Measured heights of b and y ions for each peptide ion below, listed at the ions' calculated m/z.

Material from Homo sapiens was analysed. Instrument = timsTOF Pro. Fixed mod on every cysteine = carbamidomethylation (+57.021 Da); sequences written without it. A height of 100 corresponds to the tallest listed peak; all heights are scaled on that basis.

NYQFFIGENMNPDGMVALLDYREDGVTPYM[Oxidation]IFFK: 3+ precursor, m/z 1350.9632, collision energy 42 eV
553.24, 100 b4
406.17, 98 b3
700.31, 96 b5
294.18, 82 y2
961.49, 65 y7
701.37, 58 y5
813.39, 58 b6
1062.03, 55 y17++
1619.75, 42 y28++

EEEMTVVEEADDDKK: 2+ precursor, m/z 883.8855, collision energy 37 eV
949.41, 100 y8
820.37, 88 y7
259.09, 74 b2
818.36, 18 b7
947.40, 14 b8

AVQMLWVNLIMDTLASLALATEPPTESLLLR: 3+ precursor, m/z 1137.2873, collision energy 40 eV
1025.60, 100 y9
299.17, 98 b3
430.21, 89 b4
928.55, 64 y8
729.38, 61 b6
513.30, 60 y9++
288.20, 59 y2
942.49, 56 b8
543.30, 46 b5
1326.73, 45 y12
1168.65, 39 b10
1255.69, 32 y11
1439.81, 29 y13
828.44, 29 b7
1055.57, 29 b9
401.29, 21 y3
1154.64, 19 y10

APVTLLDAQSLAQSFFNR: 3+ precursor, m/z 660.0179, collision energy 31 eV
435.22, 100 y7++
710.41, 98 b7
982.51, 92 y8
482.30, 86 b5
289.16, 72 y2
869.43, 72 y7
583.30, 71 y4
436.23, 65 y3
996.54, 60 b10
781.45, 59 b8
805.42, 57 y14++
595.38, 50 b6
1069.54, 39 y9
798.39, 38 y6
670.33, 38 y5
1180.66, 34 b12
909.50, 26 b9

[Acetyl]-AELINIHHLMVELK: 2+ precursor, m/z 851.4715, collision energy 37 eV
469.27, 100 b4
583.31, 54 b5
732.43, 52 y6
1346.76, 41 y11
356.18, 39 b3
869.49, 33 y7
1233.68, 15 y10

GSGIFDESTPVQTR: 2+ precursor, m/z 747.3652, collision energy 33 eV
600.35, 100 y5
1032.50, 38 y9
1179.56, 30 y10
462.23, 25 b5
917.47, 25 y8
577.26, 24 b6
701.39, 21 y6
793.34, 19 b8
788.43, 19 y7
1218.56, 18 b12
315.17, 17 b4
706.30, 15 b7
503.29, 15 y4
276.17, 12 y2
404.23, 7 y3
894.38, 6 b9
1292.65, 5 y11
1090.51, 5 b11
991.44, 1 b10

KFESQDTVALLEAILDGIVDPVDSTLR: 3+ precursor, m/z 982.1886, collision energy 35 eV
787.43, 100 y7
902.46, 84 y8
716.87, 82 b13++
773.41, 75 b14++
560.29, 54 b10++
972.52, 42 b18++
1001.53, 42 y9
681.35, 41 b12++
1006.48, 40 b9
915.98, 39 b17++
503.75, 39 b9++
856.96, 37 y16++
557.81, 36 y10++
476.28, 33 y4
1114.61, 32 y10
1545.82, 31 b14
451.73, 30 y8++
616.83, 29 b11++
1171.63, 24 y11
405.21, 24 b3
756.92, 22 y14++
887.47, 22 b16++
591.31, 21 y5
643.83, 21 y12++
735.33, 21 b6
913.50, 21 y17++
389.25, 21 y3
1079.57, 18 b20++
836.38, 18 b7
501.27, 17 y9++
935.45, 16 b8
620.30, 16 b5
288.20, 15 y2
586.32, 14 y11++
1399.74, 14 y13
1177.63, 13 b22++
1286.66, 13 y12
1232.65, 12 b11
492.25, 12 b4
1022.05, 12 b19++
690.38, 11 y6
829.95, 10 b15++
1385.72, 9 b26++
1119.57, 8 b10
1235.14, 7 b23++
700.38, 7 y13++
1270.68, 2 y24++

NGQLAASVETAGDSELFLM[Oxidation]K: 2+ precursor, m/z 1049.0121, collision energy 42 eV
413.21, 100 b4
971.48, 97 b10
554.30, 73 y4
1099.54, 73 b12
300.13, 68 b3
484.25, 62 b5
294.15, 58 y2
1126.54, 53 y10
407.23, 49 y3
642.32, 49 b7
883.46, 47 y7
555.29, 44 b6
1356.64, 38 y12
1055.51, 30 y9
1042.52, 26 b11
741.39, 23 b8
1227.59, 23 y11
667.38, 20 y5
1543.72, 17 b16
1613.77, 16 y15
998.49, 5 y8
870.43, 5 b9

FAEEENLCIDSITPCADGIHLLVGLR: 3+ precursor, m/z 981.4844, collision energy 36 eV
710.89, 100 y13++
348.16, 88 b3
606.24, 82 b5
670.46, 79 y6
1233.63, 72 y22++
1055.54, 70 y19++
720.28, 65 b6
807.52, 59 y7
761.41, 54 y14++
662.36, 48 y12++
833.37, 42 b7
477.20, 35 b4
918.99, 30 y17++
1420.77, 29 y13
1421.63, 8 b12
993.40, 7 b8